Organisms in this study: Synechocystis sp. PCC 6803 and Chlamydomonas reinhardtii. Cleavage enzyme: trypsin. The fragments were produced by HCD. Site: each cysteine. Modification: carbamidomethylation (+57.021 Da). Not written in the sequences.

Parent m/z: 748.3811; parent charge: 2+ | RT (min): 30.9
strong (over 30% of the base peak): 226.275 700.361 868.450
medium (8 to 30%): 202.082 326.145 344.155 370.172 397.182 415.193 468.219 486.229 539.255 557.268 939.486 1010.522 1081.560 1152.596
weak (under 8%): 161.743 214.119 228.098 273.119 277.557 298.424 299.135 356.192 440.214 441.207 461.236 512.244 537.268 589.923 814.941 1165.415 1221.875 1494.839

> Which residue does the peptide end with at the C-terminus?
K, that is, lysine.

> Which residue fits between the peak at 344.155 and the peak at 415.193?
Difference 71.038, in line with alanine (A) (residue mass 71.037).

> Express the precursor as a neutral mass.
Take the m/z, subtract 1.00728, multiply what remains by 2, and you get 1494.748 Da.

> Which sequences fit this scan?
SGGAAAAAAPAPAAEAGGK
Confidence: almost certain, 99%
Close rivals: nothing close

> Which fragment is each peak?
202.08 b3, 214.12 int. AAA, 273.12 b4, 326.15 b5-H2O, 344.16 b5, 397.18 b6-H2O, 415.19 b6, 440.21 int. PAAEA, 461.24 y5, 468.22 b7-H2O, 486.23 b7, 537.27 int. PAPAAE, 539.26 b8-H2O, 557.27 b8, 700.36 y8, 868.45 y10, 939.49 y11, 1010.52 y12, 1081.56 y13, 1152.60 y14

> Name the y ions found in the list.
y5, y8, y10, y11, y12, y13 and y14.

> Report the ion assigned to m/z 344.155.
m/z 344.155 = b5; the first 5 residues (SGGAA), charge 1+.